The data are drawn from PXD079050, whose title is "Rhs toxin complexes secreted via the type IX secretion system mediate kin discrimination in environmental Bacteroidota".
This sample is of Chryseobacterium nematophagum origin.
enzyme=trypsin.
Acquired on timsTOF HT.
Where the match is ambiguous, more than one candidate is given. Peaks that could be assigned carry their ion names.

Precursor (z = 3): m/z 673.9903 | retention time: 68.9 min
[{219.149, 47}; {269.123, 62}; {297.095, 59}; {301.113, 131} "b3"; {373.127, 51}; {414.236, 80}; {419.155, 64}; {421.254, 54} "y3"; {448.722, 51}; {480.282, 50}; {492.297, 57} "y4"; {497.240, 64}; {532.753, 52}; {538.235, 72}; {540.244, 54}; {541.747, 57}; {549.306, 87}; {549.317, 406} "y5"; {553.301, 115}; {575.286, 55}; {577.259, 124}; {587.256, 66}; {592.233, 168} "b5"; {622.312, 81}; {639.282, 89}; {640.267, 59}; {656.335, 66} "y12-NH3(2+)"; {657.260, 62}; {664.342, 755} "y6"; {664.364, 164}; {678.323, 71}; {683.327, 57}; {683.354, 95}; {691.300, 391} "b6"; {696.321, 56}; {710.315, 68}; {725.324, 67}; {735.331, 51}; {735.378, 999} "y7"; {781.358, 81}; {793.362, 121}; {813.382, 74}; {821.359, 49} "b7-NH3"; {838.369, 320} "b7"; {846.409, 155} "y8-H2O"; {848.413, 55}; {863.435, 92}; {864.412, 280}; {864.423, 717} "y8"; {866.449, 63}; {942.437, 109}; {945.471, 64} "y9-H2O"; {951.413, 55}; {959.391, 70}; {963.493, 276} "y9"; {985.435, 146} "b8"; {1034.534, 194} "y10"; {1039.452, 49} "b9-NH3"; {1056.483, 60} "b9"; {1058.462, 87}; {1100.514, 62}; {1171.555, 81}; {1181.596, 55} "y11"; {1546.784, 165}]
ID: NDAYQVFFAVEAN[Deamidated]GAFVR with an M+1 precursor (fairly confident)
Calculated monoisotopic mass: 2017.9534 Da
Intensity explained: 59%
Bonds covered: 12 of 17
Order not fixed by the main ion series: N1-A3, Y4-Q5, F16-R18